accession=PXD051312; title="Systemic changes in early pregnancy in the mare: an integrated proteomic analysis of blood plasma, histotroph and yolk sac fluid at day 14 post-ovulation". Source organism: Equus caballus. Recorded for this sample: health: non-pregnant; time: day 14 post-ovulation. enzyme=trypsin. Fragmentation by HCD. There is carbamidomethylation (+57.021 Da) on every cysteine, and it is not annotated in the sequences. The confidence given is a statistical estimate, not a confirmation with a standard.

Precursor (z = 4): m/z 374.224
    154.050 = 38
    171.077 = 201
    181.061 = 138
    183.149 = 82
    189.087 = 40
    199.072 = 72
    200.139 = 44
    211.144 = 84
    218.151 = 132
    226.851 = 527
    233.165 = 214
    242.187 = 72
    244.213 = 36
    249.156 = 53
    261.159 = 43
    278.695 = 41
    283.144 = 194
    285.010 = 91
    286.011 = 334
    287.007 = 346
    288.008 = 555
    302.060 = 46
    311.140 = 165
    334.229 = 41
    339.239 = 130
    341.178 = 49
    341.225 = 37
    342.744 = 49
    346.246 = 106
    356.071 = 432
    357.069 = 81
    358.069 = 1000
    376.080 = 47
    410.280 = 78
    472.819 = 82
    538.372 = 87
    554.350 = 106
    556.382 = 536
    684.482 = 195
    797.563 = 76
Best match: ESGLYFIKPLKAK - 0.99
Formula: C72H116N16O18
Theoretical neutral mass: 1492.8654 Da
Share of listed intensity explained: 26%
Backbone bonds with an ion: 7 of 12
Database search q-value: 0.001
Protein match: Fibrinogen gamma chain (FGG, F6W2Y1)
Taxon: Equus caballus
Measured neutral mass: 1492.867 Da
Order not shown by the fragments: E1-L4, P9-L10, A12-K13
Fragment matches: y2 (218.151); y3 (346.246); y5 (556.382); y5 2+ (278.695); y6 (684.482); y6 2+ (342.744); y7 (797.563); y8 2+ (472.819); y9 2+ (554.350); y2-H2O (200.139); y6-NH3 2+ (334.229); b2-H2O (199.072); a2 (189.087); internal IKP (339.239); internal PLKA (410.280)